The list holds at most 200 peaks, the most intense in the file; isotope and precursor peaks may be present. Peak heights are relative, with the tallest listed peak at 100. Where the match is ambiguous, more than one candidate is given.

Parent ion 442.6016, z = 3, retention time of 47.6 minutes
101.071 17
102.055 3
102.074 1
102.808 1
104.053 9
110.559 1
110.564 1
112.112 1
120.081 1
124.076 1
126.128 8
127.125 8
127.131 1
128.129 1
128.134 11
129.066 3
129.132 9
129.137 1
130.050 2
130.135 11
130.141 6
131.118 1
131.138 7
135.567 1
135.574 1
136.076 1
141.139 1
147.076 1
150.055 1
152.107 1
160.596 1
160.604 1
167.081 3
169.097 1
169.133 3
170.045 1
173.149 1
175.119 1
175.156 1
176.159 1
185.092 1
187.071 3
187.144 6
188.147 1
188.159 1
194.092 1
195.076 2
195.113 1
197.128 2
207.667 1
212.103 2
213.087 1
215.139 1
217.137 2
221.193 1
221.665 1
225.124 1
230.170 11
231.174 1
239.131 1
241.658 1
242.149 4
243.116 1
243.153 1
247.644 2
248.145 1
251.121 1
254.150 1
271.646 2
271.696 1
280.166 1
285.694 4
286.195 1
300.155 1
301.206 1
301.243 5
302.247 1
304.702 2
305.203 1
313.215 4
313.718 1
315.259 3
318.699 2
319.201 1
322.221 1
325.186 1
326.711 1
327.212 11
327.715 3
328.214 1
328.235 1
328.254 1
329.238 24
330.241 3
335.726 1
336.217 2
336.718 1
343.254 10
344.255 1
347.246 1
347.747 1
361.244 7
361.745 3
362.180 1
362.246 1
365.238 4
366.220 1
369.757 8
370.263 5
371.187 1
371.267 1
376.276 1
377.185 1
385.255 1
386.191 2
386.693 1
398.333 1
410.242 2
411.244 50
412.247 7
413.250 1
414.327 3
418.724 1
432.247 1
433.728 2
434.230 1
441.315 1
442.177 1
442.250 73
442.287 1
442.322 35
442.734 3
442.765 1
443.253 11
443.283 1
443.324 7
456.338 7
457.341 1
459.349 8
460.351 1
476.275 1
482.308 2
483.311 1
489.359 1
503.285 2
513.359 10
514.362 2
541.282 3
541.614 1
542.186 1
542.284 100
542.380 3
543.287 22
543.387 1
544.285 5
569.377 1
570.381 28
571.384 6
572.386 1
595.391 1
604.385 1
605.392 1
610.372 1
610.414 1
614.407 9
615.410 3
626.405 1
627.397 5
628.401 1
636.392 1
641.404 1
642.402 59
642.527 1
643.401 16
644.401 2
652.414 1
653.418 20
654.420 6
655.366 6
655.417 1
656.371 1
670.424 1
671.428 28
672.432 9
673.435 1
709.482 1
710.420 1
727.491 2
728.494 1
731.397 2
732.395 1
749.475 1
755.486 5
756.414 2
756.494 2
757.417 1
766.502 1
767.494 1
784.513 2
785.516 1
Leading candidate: [+229.1629]-AMAIDLPPLR (prob. 0.80)
Fragment assignments: 104.053: imm. M; 126.128: reporter; 127.125: reporter; 127.131: reporter; 128.129: reporter; 128.134: reporter; 129.132: reporter; 129.137: reporter; 130.135: reporter; 130.141: reporter; 131.138: reporter; 175.119: y1+; 230.170: intact tag; 231.174: intact tag M+1; 241.658: y4++; 301.206: b1+; 385.255: y3+; 432.247: b2+; 482.308: y4+; 483.311: y4+ M+1; 503.285: b3+; 595.391: y5+; 710.420: y6+; 731.397: b5+; 732.395: b5+ M+1

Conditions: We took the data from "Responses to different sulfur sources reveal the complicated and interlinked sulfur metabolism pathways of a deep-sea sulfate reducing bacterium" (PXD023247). Sampled organism(s): Oceanidesulfovibrio marinus. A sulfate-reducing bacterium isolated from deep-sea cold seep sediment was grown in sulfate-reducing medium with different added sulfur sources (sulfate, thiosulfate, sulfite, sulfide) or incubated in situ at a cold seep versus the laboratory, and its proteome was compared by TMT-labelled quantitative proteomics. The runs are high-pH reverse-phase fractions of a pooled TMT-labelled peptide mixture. Conditions of this sample: run type: fraction series; strain: CS1; material: cells. Peptides were generated by digestion with trypsin. Peptides were fragmented with HCD and the spectra were recorded on Q Exactive Plus.